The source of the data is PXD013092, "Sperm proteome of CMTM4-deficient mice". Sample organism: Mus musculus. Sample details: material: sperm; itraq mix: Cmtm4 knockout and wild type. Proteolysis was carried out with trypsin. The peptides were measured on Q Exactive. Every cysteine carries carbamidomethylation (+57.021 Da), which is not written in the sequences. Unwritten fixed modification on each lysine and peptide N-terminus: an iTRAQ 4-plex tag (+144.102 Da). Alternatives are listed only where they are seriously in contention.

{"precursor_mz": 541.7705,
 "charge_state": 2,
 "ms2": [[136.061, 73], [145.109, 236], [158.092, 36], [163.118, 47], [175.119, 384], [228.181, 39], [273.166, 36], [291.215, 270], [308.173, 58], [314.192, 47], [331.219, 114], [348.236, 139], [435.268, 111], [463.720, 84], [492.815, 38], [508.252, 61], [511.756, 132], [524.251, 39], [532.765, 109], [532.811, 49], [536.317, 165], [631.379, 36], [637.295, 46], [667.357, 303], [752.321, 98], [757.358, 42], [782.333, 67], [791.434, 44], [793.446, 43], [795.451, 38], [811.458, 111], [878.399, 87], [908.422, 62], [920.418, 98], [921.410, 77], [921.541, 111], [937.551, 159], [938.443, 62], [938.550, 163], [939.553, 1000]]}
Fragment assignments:
175.119  y1
145.109  intact tag
331.219  y2
532.765  prec-H2O^2+
752.321  b5
908.422  b6
508.252  b3
308.173  b1
314.192  y2-NH3
637.295  b4
757.358  y6-H2O
158.092  y1-NH3
Proposed sequence: YAEEDRR
Probability: 0.95
Other possibilities: none in contention
Chemical formula: C42[13C]3H71N14[15N]O16; Share of listed intensity explained: 26%; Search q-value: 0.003; Protein: Stress-70 protein, mitochondrial (Hspa9, P38647); Residues: 568-574